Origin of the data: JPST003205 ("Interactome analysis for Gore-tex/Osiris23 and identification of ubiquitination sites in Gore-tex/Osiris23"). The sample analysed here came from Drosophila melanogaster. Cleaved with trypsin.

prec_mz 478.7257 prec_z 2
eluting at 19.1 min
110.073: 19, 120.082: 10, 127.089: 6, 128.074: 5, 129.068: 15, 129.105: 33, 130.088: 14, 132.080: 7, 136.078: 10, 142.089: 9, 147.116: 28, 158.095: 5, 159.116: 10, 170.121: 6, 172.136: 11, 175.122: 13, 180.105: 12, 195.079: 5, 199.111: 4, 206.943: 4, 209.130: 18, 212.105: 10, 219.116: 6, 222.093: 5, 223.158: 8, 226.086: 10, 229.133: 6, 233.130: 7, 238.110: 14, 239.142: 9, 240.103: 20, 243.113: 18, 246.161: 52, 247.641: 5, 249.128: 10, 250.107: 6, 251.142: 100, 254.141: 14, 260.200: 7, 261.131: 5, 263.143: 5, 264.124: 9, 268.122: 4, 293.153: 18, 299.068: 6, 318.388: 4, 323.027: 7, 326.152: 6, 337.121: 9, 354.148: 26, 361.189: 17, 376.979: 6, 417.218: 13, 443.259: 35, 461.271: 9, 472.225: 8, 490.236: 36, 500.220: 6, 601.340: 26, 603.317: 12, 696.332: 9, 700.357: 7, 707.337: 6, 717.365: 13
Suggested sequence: [-17.0265]-QQNLEDAR (firm, 99%)
Modifications: cyclisation to pyroglutamate on the N-terminus | Elemental formula: C38H61N13O16 | Error: +1.0 ppm | Explained intensity: 30% | Cleavages seen: 6 of 7 | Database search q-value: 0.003 | Protein: Asparagine--tRNA ligase, cytoplasmic (AsnRS, Q9V434) | Residues: 102-109 | Taxon: Drosophila melanogaster | Observed mass: 955.437 Da
Fragment matches: y2 at 246.161; y4 at 490.236; b3 at 354.148; b2 at 240.103; y5-H2O 2+ at 293.153; y3 at 361.189; y6 at 717.365; y1 at 175.122; y5 at 603.317; a2 at 212.105; b3-NH3 at 337.121; y4-H2O at 472.225; a3 at 326.152; y2-NH3 at 229.133; y1-NH3 at 158.095; b2-H2O at 222.093